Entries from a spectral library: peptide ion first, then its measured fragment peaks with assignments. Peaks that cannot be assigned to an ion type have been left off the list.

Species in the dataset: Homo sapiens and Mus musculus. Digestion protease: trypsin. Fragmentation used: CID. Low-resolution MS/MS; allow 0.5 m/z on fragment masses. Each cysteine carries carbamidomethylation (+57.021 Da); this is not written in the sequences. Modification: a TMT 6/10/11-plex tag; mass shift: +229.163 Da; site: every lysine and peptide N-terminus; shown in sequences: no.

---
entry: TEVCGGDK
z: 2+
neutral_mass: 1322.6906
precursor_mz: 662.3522
m_z: [331.3,376.1,377.2,432.2,460.2,461.4,559.4,653.5,691.3,765.4,776.4,864.4,865.2,948.3,949.3,993.4]
relInt: [15,78,15,7,38,13,18,48,7,40,12,25,6,100,21,14]
ann: ["b1","y1","y1 isotope","a2","b2","b2 isotope","b3","p-H2O²⁺","a4","y5","b5","y6","y6 isotope","b7","b7 isotope","y7"]
Probability: 99%

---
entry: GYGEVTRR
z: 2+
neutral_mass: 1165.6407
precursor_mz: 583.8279
m_z: [287.1,331.1,507.2,531.2,574.8,636.3,660.2,661.0,836.3,992.4,993.5]
relInt: [7,14,48,35,100,30,34,8,33,17,7]
ann: ["b1","y2","b3","y4","p-H2O²⁺","b4","y5","y5 isotope","b6","b7","b7 isotope"]
Probability: 90%